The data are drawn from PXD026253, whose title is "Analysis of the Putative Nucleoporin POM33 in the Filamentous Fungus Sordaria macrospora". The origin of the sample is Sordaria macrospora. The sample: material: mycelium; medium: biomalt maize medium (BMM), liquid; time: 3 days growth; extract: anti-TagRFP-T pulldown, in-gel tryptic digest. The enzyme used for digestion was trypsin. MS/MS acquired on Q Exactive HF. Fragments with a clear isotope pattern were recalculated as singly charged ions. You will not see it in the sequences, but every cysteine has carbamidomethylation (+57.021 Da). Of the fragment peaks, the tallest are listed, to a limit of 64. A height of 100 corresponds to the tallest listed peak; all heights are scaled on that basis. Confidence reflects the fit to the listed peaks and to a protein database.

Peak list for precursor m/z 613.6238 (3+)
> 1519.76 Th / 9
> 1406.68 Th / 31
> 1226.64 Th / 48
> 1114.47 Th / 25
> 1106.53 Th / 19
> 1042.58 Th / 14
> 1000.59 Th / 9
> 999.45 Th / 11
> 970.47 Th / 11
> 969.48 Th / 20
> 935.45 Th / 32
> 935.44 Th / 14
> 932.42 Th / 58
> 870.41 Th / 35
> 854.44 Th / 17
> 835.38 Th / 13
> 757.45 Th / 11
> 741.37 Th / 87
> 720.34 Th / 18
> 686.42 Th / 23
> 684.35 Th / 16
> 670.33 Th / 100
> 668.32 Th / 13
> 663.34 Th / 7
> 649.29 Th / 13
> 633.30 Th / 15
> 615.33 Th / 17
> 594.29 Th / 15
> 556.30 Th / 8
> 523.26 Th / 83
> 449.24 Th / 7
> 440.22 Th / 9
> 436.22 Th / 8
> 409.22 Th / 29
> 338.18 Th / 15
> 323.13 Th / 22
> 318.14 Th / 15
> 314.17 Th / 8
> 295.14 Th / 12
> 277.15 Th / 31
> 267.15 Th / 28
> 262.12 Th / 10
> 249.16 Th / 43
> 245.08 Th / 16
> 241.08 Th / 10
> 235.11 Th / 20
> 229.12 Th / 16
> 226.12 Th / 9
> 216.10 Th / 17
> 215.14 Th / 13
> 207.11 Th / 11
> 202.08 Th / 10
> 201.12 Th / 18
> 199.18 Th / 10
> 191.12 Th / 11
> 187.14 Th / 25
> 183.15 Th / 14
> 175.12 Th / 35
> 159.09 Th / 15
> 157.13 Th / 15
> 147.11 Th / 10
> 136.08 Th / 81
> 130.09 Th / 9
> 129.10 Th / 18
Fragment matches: Imm-Y = 136.08; y1 = 175.12; internal-TL-CO = 187.14; internal-LD-CO = 201.12; internal-YA-CO = 207.11; internal-TL = 215.14; internal-LD = 229.12; internal-YA = 235.11; internal-DE = 245.08; a2 = 249.16; internal-FN = 262.12; b2 = 277.15; y2 = 338.18; y3 = 409.22; b3 = 440.22; internal-LYAT = 449.24; y4 = 523.26; b5-H2O = 594.29; y5 = 670.33; y6 = 741.37; y7 = 870.41; y8 = 999.45; y9 = 1114.47
Interpretation: YLYATLDEEAFNAYR
Assignment confidence: 99%
Mods: none
Chemical formula: C85H119N19O27
Precursor mass error: -1.5 ppm
Intensity explained: 52%
Bonds covered: 11 of 14
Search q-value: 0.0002
From protein: Fatty acid synthase subunit alpha (SMACR_00841, A0A8S8ZM27)
Protein positions: 1188-1202
Species: Sordaria macrospora
Precursor neutral mass: 1837.850 Da
Order not fixed by the main ion series: Y1-L2, A4-L6